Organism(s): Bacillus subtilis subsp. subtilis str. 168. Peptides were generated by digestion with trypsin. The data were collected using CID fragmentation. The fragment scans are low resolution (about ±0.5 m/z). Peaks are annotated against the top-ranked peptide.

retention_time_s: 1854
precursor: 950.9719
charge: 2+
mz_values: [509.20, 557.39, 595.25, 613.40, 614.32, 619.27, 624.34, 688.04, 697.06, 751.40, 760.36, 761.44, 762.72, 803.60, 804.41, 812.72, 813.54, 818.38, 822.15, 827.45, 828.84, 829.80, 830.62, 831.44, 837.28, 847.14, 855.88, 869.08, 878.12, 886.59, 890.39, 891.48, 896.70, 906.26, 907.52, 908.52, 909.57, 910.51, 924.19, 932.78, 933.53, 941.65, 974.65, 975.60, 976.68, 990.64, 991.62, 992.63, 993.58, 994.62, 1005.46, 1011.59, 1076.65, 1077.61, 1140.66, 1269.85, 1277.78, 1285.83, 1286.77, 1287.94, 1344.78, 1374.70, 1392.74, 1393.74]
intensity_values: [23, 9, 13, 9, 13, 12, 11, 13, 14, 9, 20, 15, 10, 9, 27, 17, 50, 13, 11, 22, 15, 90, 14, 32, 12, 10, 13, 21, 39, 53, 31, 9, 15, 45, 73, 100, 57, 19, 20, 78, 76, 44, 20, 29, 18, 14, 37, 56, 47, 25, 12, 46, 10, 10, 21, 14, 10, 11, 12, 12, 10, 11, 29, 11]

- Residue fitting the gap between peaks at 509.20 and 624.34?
  The two peaks differ by 115.14; this matches aspartate (D), residue mass 115.03.

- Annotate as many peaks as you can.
  509.20 [y4], 624.34 [y5], 890.39 [y7], 1005.46 [y8], 886.59 [y15^2], 896.70 [b8], 1011.59 [b9], 1140.66 [b10], 1277.78 [b11], 1392.74 [b12], 697.06 [b12^2], 878.12 [b15^2], 1374.70 [b12-18], 557.39 [a5], 891.48 [y7 isotope], 1393.74 [b12 isotope]

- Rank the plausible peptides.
  EVRLSPTIDEHDFNTK
Reliability: high

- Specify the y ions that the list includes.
  y4, y5, y7, y8 and y15.

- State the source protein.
  Translation initiation factor IF-3 (infC, P55872), residues 88 to 103.